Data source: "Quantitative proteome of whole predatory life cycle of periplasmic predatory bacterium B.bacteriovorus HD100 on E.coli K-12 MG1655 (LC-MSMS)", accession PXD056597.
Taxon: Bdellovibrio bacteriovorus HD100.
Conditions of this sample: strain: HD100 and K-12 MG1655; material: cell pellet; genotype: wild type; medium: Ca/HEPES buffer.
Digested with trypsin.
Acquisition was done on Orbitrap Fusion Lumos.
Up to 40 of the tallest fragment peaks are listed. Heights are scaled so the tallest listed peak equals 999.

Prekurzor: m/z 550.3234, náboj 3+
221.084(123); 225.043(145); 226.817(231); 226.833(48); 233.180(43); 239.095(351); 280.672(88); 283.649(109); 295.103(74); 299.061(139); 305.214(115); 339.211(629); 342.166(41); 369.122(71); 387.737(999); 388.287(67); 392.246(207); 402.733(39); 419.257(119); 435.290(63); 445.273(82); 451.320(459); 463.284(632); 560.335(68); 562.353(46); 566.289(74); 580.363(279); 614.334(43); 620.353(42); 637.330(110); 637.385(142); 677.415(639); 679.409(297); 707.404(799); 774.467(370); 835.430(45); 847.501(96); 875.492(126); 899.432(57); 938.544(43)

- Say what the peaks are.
  y1 +K[TMTpro] (451.320), y2 +E (580.363), y3 +P (677.415), y3++ (339.211), y4 +P (774.467), y4++ (387.737), b1 +[TMTpro]-S (392.246), b2 +A (463.284), b3 +P (560.335), b4 +F (707.404), b6 +PA (875.492), y2-H2O (562.353), y9-H2O++ (620.353), b2-H2O (445.273), a2 (435.290), a4 (679.409), a6 (847.501), cleaved tag (305.214)

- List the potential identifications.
  [TMTpro]-SAPFPAPPEK[TMTpro] (almost certain, 99%)

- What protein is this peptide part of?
  TonB-like protein (Bd0180, Q6MRB1), residues 261 to 270.